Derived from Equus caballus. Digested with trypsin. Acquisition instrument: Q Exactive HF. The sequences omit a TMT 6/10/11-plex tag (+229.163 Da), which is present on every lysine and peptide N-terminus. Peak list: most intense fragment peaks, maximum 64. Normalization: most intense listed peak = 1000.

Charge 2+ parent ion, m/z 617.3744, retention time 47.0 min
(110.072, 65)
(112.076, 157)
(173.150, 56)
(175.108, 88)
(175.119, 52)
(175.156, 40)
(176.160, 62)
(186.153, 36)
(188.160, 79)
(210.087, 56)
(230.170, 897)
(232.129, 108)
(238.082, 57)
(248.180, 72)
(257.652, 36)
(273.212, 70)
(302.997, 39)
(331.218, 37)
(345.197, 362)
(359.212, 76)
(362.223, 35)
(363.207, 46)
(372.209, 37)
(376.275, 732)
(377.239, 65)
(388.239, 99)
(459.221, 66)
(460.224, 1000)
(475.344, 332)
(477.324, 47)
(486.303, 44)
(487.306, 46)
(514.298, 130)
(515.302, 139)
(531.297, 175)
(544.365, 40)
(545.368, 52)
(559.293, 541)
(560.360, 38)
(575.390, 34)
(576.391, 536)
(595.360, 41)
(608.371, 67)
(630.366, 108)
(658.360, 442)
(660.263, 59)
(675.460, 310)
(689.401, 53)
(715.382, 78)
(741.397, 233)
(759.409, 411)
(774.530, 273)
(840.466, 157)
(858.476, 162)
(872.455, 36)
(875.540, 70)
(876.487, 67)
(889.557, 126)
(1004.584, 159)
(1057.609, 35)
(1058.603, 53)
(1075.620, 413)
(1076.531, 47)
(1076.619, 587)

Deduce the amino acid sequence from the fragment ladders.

The precursor sits at m/z 617.3744 with charge 2+, so the neutral mass is 1232.734 Da.

From a start of water plus a proton (19.018), the y ions read from the C-terminal end:
y1 376.275: +357.257 = K(+229.16)
y2 475.344: +99.069 = V
y3 576.391: +101.047 = T
y4 675.460: +99.069 = V
y5 774.530: +99.070 = V
y6 889.557: +115.027 = D
The gap from the last y ion to the whole peptide (MH+) is 344.18, which corresponds to D with the terminal +229.16

b series, N-terminal end first, starting from the mass of a proton (1.007):
b1 345.197: +344.190 = D with the terminal +229.16
b2 460.224: +115.027 = D
b3 559.293: +99.069 = V
b4 658.360: +99.067 = V
b5 759.409: +101.049 = T
b6 858.476: +99.067 = V
Going from the last b ion to the whole peptide (MH+ minus water): 357.25 = K(+229.16)

The matched peptide is DDVVTVK, calculated mass 1232.738 Da.

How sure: 99%
Marked peaks: tag ion 230.170 | b1 345.197 | y1 376.275 | b2 460.224 | y2 475.344 | a3 531.297 | b3 559.293 | y3 576.391 | prec-H2O++ 608.371 | a4 630.366 | b4 658.360 | y4 675.460 | b5-H2O 741.397 | b5 759.409 | y5 774.530 | b6-H2O 840.466 | b6 858.476 | y6 889.557